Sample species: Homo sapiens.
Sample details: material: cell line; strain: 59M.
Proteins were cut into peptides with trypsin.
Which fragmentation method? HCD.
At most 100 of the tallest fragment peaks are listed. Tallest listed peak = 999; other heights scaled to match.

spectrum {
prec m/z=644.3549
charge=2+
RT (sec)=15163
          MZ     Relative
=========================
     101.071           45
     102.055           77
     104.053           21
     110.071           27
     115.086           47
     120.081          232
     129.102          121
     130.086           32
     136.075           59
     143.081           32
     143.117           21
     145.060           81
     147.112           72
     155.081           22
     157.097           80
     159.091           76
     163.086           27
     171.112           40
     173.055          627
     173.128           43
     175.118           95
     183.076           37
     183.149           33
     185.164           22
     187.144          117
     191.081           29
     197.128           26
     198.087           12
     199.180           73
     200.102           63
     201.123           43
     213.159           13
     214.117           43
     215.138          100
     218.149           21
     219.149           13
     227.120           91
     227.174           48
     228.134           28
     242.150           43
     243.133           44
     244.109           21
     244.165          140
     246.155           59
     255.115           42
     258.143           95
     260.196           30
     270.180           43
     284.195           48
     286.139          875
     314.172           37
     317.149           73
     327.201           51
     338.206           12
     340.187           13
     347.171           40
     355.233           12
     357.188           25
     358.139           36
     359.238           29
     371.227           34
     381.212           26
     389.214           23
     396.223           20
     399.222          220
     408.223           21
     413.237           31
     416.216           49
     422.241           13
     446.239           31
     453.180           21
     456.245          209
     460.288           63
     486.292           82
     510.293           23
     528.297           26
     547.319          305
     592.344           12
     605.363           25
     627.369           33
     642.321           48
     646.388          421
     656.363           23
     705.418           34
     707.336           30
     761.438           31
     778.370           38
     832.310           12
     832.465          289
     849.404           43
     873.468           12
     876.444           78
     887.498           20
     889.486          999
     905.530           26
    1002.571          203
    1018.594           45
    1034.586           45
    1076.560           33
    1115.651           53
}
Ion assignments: 175.118 y1 +R | 246.155 y2 +A | 359.238 y3 +L | 460.288 y4 +T | 547.319 y5 +S | 646.388 y6 +V | 832.465 y7 +W | 889.486 y8 +G | 1002.571 y9 +L | 1115.651 y10 +L | 173.055 b1 +(carb)-E | 286.139 b2 +L | 399.222 b3 +L | 456.245 b4 +G | 642.321 b5 +W | 408.223 y7-NH3^2 | 381.212 b3-H2O | 145.060 a1 | 258.143 a2 | 371.227 a3 | 143.117 int LG-CO | 171.112 int LG | 187.144 int TL-CO | 197.128 int TL-H2O | 199.180 int LL-CO | 215.138 int TL | 227.174 int LL | 244.109 int GW | 284.195 int LLG | 102.055 E immonium | 159.091 W immonium
Candidate: (carb)-ELLGWVSTLAR
Confidence: 99%
Modifications: carbamylation on the N-terminus; Molecular formula: C58H94N16O17; Calculated mass: 1286.6983 Da; Mass error: -2.4 ppm; Intensity explained: 66%; Protein: Microtubule-actin cross-linking factor 1, isoforms 1/2/3/4/5 (MACF1, Q9UPN3); Position in protein: 1433-1443; Order taken from the database: none